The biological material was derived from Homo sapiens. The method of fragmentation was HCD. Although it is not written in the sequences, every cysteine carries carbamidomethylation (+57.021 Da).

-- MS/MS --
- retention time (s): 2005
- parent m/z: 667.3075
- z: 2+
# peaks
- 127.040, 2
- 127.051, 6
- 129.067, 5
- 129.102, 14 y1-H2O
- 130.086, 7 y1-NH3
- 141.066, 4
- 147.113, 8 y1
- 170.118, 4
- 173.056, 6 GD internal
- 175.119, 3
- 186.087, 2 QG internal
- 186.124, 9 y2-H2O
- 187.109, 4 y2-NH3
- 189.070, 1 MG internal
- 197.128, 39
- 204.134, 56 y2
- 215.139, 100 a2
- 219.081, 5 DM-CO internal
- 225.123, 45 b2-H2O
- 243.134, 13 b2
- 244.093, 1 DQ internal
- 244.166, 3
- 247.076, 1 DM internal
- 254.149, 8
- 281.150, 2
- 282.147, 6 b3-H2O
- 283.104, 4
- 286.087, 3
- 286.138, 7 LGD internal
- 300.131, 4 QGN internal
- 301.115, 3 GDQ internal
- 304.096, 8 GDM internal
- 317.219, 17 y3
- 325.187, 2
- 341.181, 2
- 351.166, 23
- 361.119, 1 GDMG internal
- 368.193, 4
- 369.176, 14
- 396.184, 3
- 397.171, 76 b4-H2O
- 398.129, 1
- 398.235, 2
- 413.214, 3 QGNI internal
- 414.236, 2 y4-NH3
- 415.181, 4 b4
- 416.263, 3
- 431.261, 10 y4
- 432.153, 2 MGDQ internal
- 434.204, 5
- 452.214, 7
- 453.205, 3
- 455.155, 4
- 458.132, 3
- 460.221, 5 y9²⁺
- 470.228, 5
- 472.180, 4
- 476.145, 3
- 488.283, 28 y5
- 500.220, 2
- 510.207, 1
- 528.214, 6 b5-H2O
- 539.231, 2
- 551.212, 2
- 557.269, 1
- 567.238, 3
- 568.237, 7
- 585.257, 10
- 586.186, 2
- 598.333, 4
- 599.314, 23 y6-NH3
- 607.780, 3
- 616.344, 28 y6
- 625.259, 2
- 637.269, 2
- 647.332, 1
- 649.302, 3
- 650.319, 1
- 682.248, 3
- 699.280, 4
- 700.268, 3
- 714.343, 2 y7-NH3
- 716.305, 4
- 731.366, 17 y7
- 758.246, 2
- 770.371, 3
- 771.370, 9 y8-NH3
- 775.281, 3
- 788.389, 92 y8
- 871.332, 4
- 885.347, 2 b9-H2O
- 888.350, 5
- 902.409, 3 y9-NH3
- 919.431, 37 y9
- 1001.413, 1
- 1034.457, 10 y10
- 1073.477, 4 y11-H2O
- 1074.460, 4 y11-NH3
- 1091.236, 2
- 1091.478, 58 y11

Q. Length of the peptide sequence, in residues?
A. The peptide is 13 residues long.

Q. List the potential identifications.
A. {"ELGDMGDQGNIGK": "99%"}